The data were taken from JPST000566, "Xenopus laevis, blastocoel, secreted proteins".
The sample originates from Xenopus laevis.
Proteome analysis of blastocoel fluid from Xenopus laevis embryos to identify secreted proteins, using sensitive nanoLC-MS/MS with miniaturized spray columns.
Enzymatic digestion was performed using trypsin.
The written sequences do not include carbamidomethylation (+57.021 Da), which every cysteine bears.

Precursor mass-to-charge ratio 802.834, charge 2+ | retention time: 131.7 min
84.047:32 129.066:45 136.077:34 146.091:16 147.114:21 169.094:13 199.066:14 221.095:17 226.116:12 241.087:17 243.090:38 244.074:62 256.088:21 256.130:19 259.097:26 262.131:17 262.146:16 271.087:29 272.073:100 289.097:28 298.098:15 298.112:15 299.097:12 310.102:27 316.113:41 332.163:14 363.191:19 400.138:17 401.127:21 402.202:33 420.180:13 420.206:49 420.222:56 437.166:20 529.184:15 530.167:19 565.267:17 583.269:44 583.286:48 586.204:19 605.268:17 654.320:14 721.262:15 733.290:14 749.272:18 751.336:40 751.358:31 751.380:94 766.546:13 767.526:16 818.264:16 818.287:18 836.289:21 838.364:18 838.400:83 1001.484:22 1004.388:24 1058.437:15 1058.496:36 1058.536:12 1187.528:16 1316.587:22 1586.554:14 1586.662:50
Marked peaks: 147.11 [y1], 262.15 [y2], 363.19 [y3], 420.21 [y4], 583.27 [y5], 654.32 [y6], 751.36 [y7], 838.40 [y8], 1001.48 [y9], 1058.50 [y10], 1187.53 [y11], 1316.59 [y12], 289.10 [b2], 402.20 [y4-H2O], 565.27 [y5-H2O], 271.09 [b2-H2O], 272.07 [b2-NH3], 400.14 [b3-H2O], 401.13 [b3-NH3], 529.18 [b4-H2O], 530.17 [b4-NH3], 586.20 [b5-H2O], 749.27 [b6-H2O], 836.29 [b7-H2O], 1004.39 [b9-H2O], 221.10 [int. GY], 241.09 [int. EE-H2O], 256.13 [int. SPA], 259.10 [int. EE], 316.11 [int. EEG], 332.16 [int. PAY], 437.17 [int. EGYS], 605.27 [int. PAYGTD], 84.05 [immonium E-H2O], 136.08 [immonium Y]
Peptide call: QCEEGYSPAYGTDK (99%)
Mods: only the fixed ones
Chemical formula: C67H97N17O27S
Explained intensity: 56%
Cleavages seen: 12 of 13
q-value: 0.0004
Measured neutral mass: 1603.653 Da
Order taken from the database: Q1-C2